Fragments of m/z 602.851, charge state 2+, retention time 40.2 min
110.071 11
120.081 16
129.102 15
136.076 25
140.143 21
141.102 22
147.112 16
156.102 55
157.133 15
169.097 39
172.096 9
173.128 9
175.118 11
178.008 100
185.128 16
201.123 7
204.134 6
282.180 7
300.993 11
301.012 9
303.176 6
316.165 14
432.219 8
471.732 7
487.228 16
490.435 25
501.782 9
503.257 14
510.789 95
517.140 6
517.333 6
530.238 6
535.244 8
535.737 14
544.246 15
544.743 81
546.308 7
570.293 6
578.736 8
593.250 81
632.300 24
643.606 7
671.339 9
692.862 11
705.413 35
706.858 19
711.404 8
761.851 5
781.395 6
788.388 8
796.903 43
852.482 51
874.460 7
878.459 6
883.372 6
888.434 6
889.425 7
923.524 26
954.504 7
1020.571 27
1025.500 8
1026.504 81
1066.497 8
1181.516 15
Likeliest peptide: LAPAFTSGK[Lactyl]IK - fairly confident
PTMs: lactylation on K9 | Elemental formula: C56H93N13O16 | Calculated monoisotopic mass: 1203.6863 Da | Explained intensity: 28% | Cleavages seen: 7 of 10 | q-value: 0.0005 | Measured neutral mass: 1203.687 Da | Order not fixed by the main ion series: T6-S7, G8-I10
Annotation: y1 at 147.112 | y4 at 517.333 | y6 at 705.413 | y7 at 852.482 | y8 at 923.524 | y9 at 1020.571 | y9++ at 510.789 | y10++ at 546.308 | b2 at 185.128 | b3 at 282.180 | y1-H2O at 129.102 | y9-H2O++ at 501.782 | a2 at 157.133 | internal PAF at 316.165 | imm. F at 120.081

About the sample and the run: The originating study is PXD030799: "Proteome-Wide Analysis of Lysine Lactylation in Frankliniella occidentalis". The sample originates from Frankliniella sp. BIOUG14947-G11. Experimental condition: material: whole insect; extract: anti-lactyllysine immunoaffinity enrichment. Cleavage enzyme: trypsin. Run on Q Exactive HF, fragmented with HCD.